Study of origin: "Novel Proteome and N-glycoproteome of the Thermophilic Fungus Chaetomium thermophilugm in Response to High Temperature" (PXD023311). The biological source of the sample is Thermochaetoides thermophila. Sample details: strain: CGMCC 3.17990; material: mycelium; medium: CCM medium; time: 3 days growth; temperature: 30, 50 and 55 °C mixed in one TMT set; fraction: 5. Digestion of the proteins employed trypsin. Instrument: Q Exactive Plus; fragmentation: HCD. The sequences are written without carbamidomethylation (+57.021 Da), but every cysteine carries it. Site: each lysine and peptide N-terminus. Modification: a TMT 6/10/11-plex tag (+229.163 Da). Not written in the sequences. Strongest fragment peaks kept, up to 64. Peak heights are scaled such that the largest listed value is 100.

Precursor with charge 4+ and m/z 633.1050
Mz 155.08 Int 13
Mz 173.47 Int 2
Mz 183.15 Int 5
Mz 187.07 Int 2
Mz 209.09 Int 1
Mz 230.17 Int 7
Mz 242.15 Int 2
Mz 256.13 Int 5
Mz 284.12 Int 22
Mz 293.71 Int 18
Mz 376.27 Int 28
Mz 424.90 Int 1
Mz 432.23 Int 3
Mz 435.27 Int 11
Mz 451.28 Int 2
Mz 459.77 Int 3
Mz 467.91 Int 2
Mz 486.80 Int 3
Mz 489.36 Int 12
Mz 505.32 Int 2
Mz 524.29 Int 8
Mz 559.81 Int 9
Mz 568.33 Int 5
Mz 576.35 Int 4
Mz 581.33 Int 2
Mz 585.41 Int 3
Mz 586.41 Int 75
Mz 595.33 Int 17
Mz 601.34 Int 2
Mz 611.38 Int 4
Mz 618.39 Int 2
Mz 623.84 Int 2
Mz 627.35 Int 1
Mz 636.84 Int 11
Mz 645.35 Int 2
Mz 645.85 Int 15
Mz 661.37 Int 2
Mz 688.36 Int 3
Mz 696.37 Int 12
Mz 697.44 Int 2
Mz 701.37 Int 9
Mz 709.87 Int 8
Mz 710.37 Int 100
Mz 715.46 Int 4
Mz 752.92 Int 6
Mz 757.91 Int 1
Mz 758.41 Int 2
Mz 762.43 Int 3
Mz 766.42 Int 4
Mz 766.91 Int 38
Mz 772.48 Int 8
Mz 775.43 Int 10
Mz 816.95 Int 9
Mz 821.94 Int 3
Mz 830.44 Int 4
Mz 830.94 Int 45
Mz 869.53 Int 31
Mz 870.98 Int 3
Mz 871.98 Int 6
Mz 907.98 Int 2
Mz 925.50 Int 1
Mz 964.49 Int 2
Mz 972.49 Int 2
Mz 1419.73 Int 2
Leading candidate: SDEKEAATEIQPGEPIK
Probability: 99%
Mods: only the fixed ones | Molecular formula: C102[13C]12H188N23[15N]3O37 | Calculated monoisotopic mass: 2528.3942 Da | Intensity explained: 80% | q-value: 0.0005 | Protein: Putative curved DNA-binding protein (CTHT_0023380, G0S4S7) | Taxon: Chaetomium thermophilum
Peak identities:
| m/z | ion |
|---|---|
| 376.27 | y1 |
| 489.36 | y2 |
| 586.41 | y3 |
| 293.71 | y3(2+) |
| 715.46 | y4 |
| 772.48 | y5 |
| 869.53 | y6 |
| 435.27 | y6(2+) |
| 432.23 | b2 |
| 459.77 | b4(2+) |
| 524.29 | b5(2+) |
| 559.81 | b6(2+) |
| 595.33 | b7(2+) |
| 645.85 | b8(2+) |
| 1419.73 | b9 |
| 710.37 | b9(2+) |
| 766.91 | b10(2+) |
| 830.94 | b11(2+) |
| 907.98 | b13(2+) |
| 972.49 | b14(2+) |
| 697.44 | y4-18 |
| 636.84 | b8-18(2+) |
| 701.37 | b9-18(2+) |
| 757.91 | b10-18(2+) |
| 821.94 | b11-18(2+) |
| 155.08 | int PG |
| 187.07 | int GE |
| 242.15 | int IQ |
| 284.12 | int PGE |
| 230.17 | whole tag |
| 758.41 | b10-18(2+) M+1 |